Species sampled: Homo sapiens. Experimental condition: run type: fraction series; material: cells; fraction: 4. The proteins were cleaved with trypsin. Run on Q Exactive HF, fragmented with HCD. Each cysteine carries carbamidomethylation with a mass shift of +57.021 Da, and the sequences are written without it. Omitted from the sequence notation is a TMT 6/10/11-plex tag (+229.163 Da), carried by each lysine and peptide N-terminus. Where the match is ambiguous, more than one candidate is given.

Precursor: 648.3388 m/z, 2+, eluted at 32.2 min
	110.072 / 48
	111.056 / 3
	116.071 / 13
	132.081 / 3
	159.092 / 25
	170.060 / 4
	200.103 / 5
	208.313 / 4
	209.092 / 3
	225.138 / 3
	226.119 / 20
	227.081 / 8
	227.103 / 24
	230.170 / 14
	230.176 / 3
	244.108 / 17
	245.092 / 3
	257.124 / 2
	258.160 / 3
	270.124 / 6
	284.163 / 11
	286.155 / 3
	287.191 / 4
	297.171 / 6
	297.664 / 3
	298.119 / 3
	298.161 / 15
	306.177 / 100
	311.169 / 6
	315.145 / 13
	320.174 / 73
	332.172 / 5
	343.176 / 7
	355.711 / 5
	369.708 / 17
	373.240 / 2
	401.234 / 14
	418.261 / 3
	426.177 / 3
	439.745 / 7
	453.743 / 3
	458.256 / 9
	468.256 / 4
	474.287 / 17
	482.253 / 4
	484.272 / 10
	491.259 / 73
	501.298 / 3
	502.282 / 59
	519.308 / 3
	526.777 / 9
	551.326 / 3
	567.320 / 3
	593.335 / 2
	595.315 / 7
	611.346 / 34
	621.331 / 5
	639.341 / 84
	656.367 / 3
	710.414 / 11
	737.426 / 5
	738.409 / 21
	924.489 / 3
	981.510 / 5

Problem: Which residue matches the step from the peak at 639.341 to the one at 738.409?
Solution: The gap is 99.068, which matches valine (V), residue mass 99.068.

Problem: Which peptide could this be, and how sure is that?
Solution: {"GNTHVWGAQP": "99%"}

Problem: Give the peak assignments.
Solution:
  110.07 imm H
  116.07 y1
  159.09 imm W
  200.10 AQ internal
  226.12 y2-H2O
  227.10 y2-NH3
  230.17 cleaved tag
  244.11 WG internal
  257.12 GAQ internal
  258.16 VW-CO internal
  286.16 VW internal
  287.19 b1
  315.15 WGA internal
  343.18 VWG internal
  369.71 b5^2+
  373.24 a2
  401.23 b2
  453.74 b6-H2O^2+
  474.29 a3
  482.25 b7-H2O^2+
  484.27 b3-H2O
  491.26 b7^2+
  502.28 b3
  526.78 b8^2+
  611.35 a4
  621.33 b4-H2O
  639.34 b4
  710.41 a5
  738.41 b5
  924.49 b6
  981.51 b7

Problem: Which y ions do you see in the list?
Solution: y1.

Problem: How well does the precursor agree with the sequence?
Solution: We calculate m/z 648.3383, so the error is +0.7 ppm.

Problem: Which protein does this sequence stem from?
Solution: Sushi domain-containing protein 2 (SUSD2, Q9UGT4), residues 813 to 822.